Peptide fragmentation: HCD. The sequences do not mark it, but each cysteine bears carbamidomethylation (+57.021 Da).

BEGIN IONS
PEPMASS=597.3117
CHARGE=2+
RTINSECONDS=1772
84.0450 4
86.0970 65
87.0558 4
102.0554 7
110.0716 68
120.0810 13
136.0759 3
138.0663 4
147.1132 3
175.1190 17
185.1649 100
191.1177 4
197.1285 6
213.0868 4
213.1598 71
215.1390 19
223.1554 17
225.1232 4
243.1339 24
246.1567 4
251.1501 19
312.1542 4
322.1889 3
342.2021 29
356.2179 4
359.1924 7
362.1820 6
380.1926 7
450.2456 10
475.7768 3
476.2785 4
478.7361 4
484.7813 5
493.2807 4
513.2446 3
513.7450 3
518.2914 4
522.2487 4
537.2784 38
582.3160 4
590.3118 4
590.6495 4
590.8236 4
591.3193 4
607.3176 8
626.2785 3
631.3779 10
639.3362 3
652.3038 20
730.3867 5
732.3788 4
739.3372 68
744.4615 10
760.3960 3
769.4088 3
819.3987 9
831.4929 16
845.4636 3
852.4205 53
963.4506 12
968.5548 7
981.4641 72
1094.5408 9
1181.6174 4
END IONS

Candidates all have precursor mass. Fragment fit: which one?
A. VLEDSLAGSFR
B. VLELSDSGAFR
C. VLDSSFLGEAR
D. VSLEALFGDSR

B, which is VLELSDSGAFR.

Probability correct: 99%
Annotation:
mz,ion
84.05,immonium E-H2O
86.10,immonium L/I
102.06,immonium E
120.08,immonium F
175.12,y1
185.16,a2
213.16,b2
215.14,internal LE-CO
225.12,internal LE-H2O
243.13,internal LE
322.19,y2
342.20,b3
356.22,internal LEL
450.25,y4
537.28,y5
639.34,b6-H2O
652.30,y6
739.34,y7
852.42,y8
963.45,y9-H2O
981.46,y9
1094.54,y10